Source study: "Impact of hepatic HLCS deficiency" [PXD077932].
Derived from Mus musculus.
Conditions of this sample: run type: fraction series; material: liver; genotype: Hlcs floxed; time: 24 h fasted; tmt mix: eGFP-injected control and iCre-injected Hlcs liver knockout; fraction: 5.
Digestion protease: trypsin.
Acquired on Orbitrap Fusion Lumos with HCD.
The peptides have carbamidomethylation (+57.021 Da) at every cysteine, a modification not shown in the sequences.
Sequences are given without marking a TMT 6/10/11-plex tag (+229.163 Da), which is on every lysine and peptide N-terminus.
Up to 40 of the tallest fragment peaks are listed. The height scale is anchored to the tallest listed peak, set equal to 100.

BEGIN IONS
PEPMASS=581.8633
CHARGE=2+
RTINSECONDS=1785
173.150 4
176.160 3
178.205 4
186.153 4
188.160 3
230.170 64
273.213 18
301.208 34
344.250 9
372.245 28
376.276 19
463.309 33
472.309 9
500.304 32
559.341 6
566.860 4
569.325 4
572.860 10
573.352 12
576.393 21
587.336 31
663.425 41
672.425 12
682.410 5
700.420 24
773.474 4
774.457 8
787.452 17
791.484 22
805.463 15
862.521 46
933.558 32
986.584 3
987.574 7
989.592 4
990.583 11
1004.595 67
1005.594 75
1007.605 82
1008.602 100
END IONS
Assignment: AAQSVTK
Confidence in the match: 0.98
Modified residues: only the fixed ones
Elemental formula: C45[13C]8H93N11[15N]2O15
Monoisotopic mass: 1161.7123 Da
Matched intensity: 47%
Bonds covered: 5 of 6
Protein match: Ubiquitin carboxyl-terminal hydrolase 42 (Usp42, B2RQC2)
Organism: Mus musculus
Measured neutral mass: 1161.712 Da
Matched peaks:
whole tag	230.17
a1	273.21
b1	301.21
a2	344.25
b2	372.25
y1	376.28
a3	472.31
b3	500.30
a4	559.34
b4-H2O	569.33
precursor-H2O++	572.86
precursor-NH3++	573.35
y3	576.39
b4	587.34
y4	663.43
y5-H2O	773.47
y5-NH3	774.46
b6	787.45
y5	791.48
y6	862.52